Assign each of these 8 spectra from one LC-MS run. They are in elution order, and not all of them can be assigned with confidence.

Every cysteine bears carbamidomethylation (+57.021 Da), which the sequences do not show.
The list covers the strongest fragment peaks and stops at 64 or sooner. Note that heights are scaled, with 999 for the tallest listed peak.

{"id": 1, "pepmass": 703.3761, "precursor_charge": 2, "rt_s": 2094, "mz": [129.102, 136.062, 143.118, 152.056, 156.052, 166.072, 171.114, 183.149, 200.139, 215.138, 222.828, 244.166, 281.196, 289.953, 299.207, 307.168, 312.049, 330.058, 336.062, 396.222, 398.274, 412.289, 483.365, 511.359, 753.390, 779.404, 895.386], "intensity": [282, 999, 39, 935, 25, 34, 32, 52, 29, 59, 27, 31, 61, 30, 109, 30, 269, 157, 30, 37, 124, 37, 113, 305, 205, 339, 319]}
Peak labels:
129.102 y1-H2O
200.139 b2
244.166 y2
281.196 b3-H2O
299.207 b3
398.274 b4
483.365 a5
511.359 b5
895.386 y9
Call: KAVVLPGGTATS[Phospho]PK
ID confidence: 50%
Runners-up: KAVVLPGGTAT[Phospho]SPK 20%; KAVVLPGGT[Phospho]ATSPK 15%
Measured neutral mass: 1404.738 Da

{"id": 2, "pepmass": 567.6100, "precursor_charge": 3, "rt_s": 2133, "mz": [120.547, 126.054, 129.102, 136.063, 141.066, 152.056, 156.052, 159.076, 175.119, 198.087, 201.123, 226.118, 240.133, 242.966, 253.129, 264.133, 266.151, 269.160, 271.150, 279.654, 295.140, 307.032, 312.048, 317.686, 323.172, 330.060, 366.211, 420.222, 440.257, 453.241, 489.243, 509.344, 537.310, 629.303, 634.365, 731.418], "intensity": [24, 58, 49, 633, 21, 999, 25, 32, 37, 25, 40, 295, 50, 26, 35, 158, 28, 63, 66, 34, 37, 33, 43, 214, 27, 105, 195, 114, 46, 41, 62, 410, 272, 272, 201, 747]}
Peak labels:
141.066 b2-H2O
159.076 b2
175.119 y1
266.151 int. PPA
269.160 y5^2
317.686 y6^2
323.172 int. PPQ
366.211 y7^2
420.222 int. PPPQ
440.257 y4
537.310 y5
634.365 y6
731.418 y7
Call: ASS[Phospho]PPPQPQPPPPPAR
ID confidence: 85%
Runners-up: AS[Phospho]SPPPQPQPPPPPAR 5%
Elemental formula: C73H114N21O24P | Cleavages seen: 6 of 15 | Measured neutral mass: 1699.808 Da

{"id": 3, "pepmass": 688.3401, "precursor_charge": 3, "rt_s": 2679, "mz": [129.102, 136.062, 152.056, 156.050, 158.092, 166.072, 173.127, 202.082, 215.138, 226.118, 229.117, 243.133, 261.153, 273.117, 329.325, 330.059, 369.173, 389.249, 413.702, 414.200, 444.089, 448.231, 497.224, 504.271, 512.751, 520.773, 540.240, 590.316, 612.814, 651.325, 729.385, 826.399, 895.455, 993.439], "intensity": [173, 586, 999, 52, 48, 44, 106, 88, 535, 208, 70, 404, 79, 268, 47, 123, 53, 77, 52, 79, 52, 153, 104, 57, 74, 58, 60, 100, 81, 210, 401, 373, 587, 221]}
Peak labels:
129.102 y1-H2O
202.082 int. NS
215.138 a2
226.118 int. PQ
229.117 int. VE
243.133 b2
261.153 y2
273.117 int. NSA
389.249 y3
448.231 y8-H3PO4^2
497.224 y8^2
504.271 y4
512.751 y9-H3PO4^2
612.814 y11-H3PO4^2
729.385 y6
895.455 y8-H3PO4
993.439 y8
Call: LENSALLTVEPS[Phospho]PQDKNK
ID confidence: 90%
Elemental formula: C85H144N23O34P | Cleavages seen: 6 of 17 | Measured neutral mass: 2061.998 Da

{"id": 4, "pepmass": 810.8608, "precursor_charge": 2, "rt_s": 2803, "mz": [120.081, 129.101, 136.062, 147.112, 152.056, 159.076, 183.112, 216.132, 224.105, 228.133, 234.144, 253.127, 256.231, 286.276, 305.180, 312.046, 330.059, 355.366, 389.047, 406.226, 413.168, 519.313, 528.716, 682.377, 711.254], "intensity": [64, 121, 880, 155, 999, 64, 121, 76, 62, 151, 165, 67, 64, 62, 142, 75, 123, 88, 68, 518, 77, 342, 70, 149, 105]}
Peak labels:
129.101 y1-H2O
147.112 y1
216.132 y2-H2O
228.133 b2
234.144 y2
305.180 y3
406.226 y4
413.168 b4-NH3
519.313 y5
682.377 y6
Call: INSDDS[Phospho]NLYLTASK
ID confidence: 60%
Runners-up: INS[Phospho]DDSNLYLTASK 40%
Measured neutral mass: 1619.707 Da

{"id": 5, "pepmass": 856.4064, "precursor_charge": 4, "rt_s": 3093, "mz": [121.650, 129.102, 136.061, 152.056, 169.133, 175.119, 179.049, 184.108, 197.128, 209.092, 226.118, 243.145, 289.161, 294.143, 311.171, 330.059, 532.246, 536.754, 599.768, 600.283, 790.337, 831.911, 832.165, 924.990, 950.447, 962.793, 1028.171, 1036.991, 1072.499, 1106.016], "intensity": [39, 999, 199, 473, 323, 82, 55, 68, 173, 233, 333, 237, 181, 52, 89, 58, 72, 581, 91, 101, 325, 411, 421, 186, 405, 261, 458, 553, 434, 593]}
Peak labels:
169.133 int. PV-CO
175.119 y1
197.128 int. PV
226.118 b2-NH3
243.145 b2
289.161 y2
311.171 int. NPV
532.246 y4
536.754 y9^2
599.768 y11-H3PO4^2
790.337 y6
831.911 parent-H3PO4^4
832.165 parent-H3PO4^4 M+1
924.990 b18^2
950.447 y17-H3PO4^2
1072.499 y9
1106.016 y20-H3PO4^2
Call: KNPVTSSTSVLHSSPLNVFMGS[Phospho]PGKEENENR
ID confidence: 90%
Elemental formula: C141H229N42O53PS | Cleavages seen: 7 of 30 | Measured neutral mass: 3421.596 Da

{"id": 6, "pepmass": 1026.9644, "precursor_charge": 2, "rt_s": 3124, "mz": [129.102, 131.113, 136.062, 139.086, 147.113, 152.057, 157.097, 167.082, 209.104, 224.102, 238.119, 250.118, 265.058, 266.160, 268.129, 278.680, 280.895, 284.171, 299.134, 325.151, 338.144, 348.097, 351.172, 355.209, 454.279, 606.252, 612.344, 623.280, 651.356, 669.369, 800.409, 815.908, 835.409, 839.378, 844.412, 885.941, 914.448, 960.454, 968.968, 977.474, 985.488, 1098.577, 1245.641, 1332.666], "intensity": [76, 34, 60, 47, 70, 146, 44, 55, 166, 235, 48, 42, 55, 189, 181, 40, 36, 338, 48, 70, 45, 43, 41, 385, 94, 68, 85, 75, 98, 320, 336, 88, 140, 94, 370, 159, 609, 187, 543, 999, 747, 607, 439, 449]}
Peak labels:
129.102 y1-H2O
147.113 y1
167.082 b2-H3PO4
209.104 int. AH
265.058 b2
266.160 y2-H2O
268.129 b3-H3PO4
284.171 y2
299.134 int. PSN
325.151 b4-H3PO4
348.097 b3-H2O
355.209 y3
454.279 y4
612.344 y6
623.280 b7-H3PO4
651.356 y7-H2O
669.369 y7
800.409 y8
815.908 y16^2
835.409 y17-H2O^2
844.412 y17^2
885.941 y18-H2O^2
914.448 y9
985.488 y10
1098.577 y11
1245.641 y12
1332.666 y13
Call: S[Phospho]PTGPSNSFLANMGGTVAHK
ID confidence: 50%
Runners-up: SPT[Phospho]GPSNSFLANMGGTVAHK 40%; SPTGPS[Phospho]NSFLANMGGTVAHK 5%
Measured neutral mass: 2051.914 Da

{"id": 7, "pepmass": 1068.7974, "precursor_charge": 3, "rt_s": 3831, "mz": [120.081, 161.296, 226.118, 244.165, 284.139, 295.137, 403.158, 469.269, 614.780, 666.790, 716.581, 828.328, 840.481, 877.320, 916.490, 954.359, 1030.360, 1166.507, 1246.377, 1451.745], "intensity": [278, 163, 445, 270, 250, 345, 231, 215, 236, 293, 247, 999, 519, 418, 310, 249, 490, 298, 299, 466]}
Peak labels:
120.081 F immonium
226.118 int. PQ
244.165 y2
284.139 int. PW
469.269 b9^2
828.328 y16-H3PO4^2
840.481 b8
877.320 y16^2
1030.360 y10
1451.745 b14
Call: KPSLVSDLPWEGAAPQS[Phospho]PSFSGSEDSGS[Phospho]PK
ID confidence: 35%
Runners-up: KPSLVSDLPWEGAAPQS[Phospho]PSFSGSEDS[Phospho]GSPK 10%; KPSLVSDLPWEGAAPQS[Phospho]PSFSGS[Phospho]EDSGSPK 5%
Measured neutral mass: 3203.370 Da

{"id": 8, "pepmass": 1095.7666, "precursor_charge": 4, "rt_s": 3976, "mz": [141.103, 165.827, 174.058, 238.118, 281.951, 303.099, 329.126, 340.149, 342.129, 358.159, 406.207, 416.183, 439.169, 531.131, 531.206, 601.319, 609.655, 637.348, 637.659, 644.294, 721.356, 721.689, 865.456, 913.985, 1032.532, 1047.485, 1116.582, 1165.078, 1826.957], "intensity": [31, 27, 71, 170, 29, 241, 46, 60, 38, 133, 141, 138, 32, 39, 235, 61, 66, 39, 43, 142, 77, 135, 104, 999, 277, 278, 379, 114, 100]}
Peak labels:
174.058 b1
303.099 b2
329.126 int. CPA
340.149 int. ELD-H2O
342.129 int. PED
358.159 int. ELD
416.183 b3
531.206 b4
601.319 y5
609.655 y17^3
644.294 b5
721.356 y20^3
721.689 y20^3 M+1
865.456 y16^2
913.985 y17^2
1032.532 y20-H3PO4^2
1116.582 y22-H3PO4^2
1826.957 y17
Call: [Acetyl]-MELDLSPPHLSSSPEDLCPAPGT[Phospho]PPGTPRPPDTPLPEEVK
ID confidence: 85%
Elemental formula: C188H296N47O67PS2 | Cleavages seen: 9 of 39 | Measured neutral mass: 4379.037 Da

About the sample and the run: Source species: Homo sapiens. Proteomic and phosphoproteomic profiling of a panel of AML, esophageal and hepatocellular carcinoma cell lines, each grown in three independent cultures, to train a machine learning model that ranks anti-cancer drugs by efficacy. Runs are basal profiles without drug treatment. Conditions of this sample: material: cancer cell line. Proteins were digested with trypsin. These spectra were measured on Q Exactive Plus.